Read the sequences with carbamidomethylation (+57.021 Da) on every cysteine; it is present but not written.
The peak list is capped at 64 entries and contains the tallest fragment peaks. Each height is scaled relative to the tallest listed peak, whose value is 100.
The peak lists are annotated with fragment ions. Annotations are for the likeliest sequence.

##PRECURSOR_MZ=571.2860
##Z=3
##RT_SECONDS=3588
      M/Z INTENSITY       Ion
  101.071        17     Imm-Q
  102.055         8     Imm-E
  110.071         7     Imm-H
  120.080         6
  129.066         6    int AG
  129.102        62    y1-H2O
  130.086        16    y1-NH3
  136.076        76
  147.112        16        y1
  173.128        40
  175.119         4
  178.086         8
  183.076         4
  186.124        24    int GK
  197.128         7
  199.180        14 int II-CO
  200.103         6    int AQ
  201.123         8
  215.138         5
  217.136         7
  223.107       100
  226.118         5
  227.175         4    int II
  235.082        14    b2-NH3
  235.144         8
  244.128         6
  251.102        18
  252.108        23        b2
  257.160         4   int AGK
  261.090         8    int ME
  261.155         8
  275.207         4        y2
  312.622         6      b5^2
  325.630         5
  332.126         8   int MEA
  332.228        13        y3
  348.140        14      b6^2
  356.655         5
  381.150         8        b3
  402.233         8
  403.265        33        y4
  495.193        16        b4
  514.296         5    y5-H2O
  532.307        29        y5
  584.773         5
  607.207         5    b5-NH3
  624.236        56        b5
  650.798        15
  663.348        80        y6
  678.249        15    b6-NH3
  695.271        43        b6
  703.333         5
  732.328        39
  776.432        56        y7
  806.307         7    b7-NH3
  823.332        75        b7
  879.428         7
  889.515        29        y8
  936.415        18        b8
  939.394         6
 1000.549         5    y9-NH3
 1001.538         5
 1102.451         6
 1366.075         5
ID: NHENEAQIIMEAGKK [0.99]
PTMs: none
Chemical formula: C71H118N22O25S
Monoisotopic mass: 1710.8359 Da
Error: +0.1 ppm
Explained intensity: 64%
Cleavages seen: 13 of 14
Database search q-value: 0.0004
Neutral mass: 1710.836 Da
Order taken from the database: N1-H2

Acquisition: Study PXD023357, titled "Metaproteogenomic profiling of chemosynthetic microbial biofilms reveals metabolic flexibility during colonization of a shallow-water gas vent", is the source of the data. The sample: organism: microbial mat metagenome (Epsilon- and Gammaproteobacteria); material: filamentous microbial biofilm; setting: shallow-water marine gas vent, about 3 m depth; extract: total protein, Laemmli buffer and urea, in-gel trypsin digest; method: label-free nanoLC-MS/MS, C18, Q Exactive HF, data-dependent acquisition. Digestion of the proteins employed trypsin.